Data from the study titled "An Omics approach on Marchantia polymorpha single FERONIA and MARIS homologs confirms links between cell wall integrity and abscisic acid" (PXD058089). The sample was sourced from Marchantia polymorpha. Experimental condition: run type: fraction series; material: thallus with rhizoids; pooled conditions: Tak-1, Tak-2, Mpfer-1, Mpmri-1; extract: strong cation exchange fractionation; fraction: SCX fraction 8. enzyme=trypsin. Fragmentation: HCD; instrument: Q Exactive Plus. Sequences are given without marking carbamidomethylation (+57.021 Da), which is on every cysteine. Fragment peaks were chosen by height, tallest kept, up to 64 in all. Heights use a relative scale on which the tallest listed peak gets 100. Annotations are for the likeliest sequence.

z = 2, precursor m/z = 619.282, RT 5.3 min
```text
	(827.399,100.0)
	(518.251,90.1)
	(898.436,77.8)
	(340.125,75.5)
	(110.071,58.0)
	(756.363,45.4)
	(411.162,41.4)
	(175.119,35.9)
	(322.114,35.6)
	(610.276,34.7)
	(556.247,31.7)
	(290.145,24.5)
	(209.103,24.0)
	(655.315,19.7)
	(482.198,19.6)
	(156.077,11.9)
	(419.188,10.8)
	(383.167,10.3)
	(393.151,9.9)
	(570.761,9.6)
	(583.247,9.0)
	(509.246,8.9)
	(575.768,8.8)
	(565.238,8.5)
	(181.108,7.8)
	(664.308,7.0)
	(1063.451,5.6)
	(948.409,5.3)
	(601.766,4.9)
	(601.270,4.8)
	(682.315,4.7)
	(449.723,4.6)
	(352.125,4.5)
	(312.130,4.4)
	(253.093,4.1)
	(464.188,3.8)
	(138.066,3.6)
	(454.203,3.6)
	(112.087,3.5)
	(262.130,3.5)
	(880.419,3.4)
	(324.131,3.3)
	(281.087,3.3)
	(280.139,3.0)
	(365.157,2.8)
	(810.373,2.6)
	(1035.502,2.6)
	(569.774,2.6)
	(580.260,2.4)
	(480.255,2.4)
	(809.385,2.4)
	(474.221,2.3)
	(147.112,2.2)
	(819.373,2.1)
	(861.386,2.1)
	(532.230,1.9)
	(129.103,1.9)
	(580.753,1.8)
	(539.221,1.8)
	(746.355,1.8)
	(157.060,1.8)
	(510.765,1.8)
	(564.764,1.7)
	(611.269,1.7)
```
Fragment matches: y1 at 175.119, y2 at 290.145, y3 at 419.188, y4 at 556.247, y5 at 655.315, y6 at 756.363, y7 at 827.399, y8 at 898.436, y8++ at 449.723, y9 at 1035.502, y9++ at 518.251, y10++ at 575.768, b3 at 340.125, b4 at 411.162, b5 at 482.198, b6 at 583.247, b7 at 682.315, b8 at 819.373, b9 at 948.409, b10 at 1063.451, b10++ at 532.230, y4-NH3 at 539.221, y7-H2O at 809.385, y7-NH3 at 810.373, y8-H2O at 880.419, y9-H2O++ at 509.246, b3-H2O at 322.114, b4-H2O at 393.151, b5-H2O at 464.188, b6-H2O at 565.238, b7-H2O at 664.308, a3 at 312.130, a4 at 383.167, a5 at 454.203, precursor-H2O++ at 610.276, internal-HA-CO at 181.108, internal-HA at 209.103, internal-DH at 253.093, internal-HAA at 280.139, internal-DHA at 324.131, imm H at 110.071, imm R-NH3 at 112.087
Shortlist:
  SDHAATVHEDR [99%]
Modifications: none | Calculated monoisotopic mass: 1236.5483 Da | Explained intensity: 92% | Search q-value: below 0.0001 | Precursor neutral mass: 1236.549 Da